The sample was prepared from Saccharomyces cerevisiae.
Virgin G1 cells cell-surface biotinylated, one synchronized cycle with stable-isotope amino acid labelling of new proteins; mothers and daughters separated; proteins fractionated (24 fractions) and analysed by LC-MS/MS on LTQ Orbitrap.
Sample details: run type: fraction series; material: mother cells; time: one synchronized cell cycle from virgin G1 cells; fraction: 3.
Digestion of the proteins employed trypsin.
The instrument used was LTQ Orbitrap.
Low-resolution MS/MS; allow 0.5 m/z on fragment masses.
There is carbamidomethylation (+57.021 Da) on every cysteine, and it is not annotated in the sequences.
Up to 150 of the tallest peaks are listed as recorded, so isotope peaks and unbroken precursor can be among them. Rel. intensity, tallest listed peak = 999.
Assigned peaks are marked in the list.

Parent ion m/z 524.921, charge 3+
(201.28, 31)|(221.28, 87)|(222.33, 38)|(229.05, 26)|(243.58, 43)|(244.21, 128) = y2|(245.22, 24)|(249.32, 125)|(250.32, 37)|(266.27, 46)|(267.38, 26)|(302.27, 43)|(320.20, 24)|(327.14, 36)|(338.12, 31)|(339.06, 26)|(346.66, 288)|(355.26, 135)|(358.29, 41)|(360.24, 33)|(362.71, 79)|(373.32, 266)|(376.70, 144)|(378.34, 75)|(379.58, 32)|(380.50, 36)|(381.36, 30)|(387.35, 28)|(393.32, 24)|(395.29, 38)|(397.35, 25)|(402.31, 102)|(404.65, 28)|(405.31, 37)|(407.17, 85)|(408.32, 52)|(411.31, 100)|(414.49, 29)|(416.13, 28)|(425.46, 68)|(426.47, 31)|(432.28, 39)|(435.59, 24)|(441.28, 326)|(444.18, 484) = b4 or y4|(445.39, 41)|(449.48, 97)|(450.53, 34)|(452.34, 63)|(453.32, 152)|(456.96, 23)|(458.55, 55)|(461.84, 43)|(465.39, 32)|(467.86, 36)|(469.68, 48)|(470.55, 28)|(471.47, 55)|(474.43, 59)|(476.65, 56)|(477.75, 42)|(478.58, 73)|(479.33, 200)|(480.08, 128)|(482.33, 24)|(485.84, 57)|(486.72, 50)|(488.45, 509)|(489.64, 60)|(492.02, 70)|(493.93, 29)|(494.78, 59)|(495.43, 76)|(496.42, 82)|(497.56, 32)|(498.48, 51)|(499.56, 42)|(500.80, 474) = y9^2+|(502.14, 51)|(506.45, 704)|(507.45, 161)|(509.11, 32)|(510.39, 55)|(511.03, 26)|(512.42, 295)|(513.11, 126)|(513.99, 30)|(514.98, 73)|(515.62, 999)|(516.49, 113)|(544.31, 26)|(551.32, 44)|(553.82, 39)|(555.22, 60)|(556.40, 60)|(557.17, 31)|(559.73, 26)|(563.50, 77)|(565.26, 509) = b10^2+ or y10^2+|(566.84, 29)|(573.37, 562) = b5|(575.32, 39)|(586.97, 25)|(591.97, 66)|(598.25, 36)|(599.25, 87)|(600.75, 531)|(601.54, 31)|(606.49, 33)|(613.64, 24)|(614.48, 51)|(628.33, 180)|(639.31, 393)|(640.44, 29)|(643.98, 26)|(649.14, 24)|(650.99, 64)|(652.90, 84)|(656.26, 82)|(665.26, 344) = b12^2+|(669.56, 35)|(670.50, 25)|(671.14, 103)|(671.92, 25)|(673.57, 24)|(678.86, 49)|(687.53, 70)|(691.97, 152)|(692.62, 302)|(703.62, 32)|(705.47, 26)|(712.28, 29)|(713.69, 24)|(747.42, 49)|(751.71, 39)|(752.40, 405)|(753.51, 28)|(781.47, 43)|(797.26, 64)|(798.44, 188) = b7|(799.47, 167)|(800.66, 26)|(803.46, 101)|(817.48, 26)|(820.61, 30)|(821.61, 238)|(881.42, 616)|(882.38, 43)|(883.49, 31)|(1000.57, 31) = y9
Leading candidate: [Gln->pyro-Glu]-QMSNEQPLMSLSPK
Confidence: 45%
Neutral mass: 1571.741 Da